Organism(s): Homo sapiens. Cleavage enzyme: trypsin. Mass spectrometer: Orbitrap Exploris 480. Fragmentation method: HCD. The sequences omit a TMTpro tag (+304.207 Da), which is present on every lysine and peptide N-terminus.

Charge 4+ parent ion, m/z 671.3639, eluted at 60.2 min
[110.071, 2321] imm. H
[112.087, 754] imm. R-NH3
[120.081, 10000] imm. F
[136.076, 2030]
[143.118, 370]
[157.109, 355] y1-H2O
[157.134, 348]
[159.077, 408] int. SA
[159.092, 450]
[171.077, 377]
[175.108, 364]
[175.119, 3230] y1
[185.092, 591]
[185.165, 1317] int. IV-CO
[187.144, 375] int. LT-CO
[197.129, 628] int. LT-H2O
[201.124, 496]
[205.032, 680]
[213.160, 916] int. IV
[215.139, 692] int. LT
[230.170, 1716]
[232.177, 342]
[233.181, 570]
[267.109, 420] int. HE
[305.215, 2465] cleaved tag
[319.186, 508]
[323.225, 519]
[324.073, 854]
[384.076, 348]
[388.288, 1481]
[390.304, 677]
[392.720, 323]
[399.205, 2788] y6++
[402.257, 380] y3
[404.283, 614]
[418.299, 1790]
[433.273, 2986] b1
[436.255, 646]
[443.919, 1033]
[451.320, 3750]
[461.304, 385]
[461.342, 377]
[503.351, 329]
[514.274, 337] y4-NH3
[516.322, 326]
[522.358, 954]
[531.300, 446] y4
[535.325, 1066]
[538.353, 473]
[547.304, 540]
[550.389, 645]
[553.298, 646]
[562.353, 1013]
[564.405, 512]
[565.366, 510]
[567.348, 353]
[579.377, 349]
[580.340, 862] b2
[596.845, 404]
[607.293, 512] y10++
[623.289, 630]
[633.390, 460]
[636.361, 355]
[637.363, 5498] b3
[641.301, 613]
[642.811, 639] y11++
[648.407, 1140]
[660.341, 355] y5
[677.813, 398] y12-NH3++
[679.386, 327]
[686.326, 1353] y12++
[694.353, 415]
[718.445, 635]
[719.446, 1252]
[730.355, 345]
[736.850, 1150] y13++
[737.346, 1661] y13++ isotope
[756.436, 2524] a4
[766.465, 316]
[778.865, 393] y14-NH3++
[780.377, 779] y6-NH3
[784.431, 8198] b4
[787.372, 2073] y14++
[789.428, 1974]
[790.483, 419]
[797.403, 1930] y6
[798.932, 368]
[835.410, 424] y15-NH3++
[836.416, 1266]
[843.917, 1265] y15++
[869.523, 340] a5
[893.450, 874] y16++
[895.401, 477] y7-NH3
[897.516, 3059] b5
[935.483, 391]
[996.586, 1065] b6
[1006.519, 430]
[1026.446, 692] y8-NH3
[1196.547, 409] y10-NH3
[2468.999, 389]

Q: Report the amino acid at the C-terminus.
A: Arginine, R.

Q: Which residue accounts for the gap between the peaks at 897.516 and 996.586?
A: Delta = 99.070; match: valine (V) (residue mass 99.068).

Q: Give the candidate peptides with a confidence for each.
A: QFGFIVLTTSAGIMDHEEARR
P(correct): 90%

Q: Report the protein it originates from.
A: Small ribosomal subunit protein uS8 (RPS15A, P62244), residues 98 to 118.

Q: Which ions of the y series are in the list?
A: y1, y3, y4, y5, y6, y10, y11, y12, y13, y14, y15 and y16.

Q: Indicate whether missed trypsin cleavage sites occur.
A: 1, C-terminal to R20.